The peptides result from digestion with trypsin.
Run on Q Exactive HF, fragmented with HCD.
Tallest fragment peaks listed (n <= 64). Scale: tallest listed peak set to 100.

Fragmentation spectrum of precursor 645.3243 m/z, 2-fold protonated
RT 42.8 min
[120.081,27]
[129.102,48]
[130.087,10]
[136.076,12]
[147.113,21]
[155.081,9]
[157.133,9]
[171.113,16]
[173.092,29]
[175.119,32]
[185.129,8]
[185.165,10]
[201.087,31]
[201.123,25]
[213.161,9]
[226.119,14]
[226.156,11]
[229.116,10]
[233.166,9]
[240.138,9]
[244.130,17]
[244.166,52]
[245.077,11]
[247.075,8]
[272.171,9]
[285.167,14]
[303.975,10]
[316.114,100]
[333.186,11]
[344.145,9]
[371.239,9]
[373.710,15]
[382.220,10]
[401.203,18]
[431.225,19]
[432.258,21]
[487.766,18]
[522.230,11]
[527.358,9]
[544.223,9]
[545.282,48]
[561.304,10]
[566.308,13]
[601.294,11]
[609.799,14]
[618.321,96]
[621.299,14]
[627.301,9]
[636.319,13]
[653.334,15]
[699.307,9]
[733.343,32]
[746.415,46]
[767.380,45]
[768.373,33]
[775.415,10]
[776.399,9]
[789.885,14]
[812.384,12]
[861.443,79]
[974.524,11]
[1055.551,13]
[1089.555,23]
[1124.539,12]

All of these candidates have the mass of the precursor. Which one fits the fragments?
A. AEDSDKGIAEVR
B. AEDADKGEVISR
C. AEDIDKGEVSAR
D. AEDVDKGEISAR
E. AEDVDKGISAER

Candidate C, AEDIDKGEVSAR. Matching b and y ions: 8 for A, 9 for B, 17 for C, 9 for D and 8 for E.

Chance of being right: 99%
Fragment ions: 175.12 = y1 | 333.19 = y3 | 432.26 = y4 | 561.30 = y5 | 618.32 = y6 | 746.42 = y7 | 373.71 = y7²⁺ | 861.44 = y8 | 431.23 = y8²⁺ | 974.52 = y9 | 487.77 = y9²⁺ | 1089.56 = y10 | 545.28 = y10²⁺ | 609.80 = y11²⁺ | 201.09 = b2 | 316.11 = b3 | 544.22 = b5 | 601.29 = y6-NH3 | 173.09 = a2 | 636.32 = precursor-H2O²⁺ | 201.12 = int DI-CO | 229.12 = int DI | 244.13 = int DK | 245.08 = int ED | 344.15 = int DID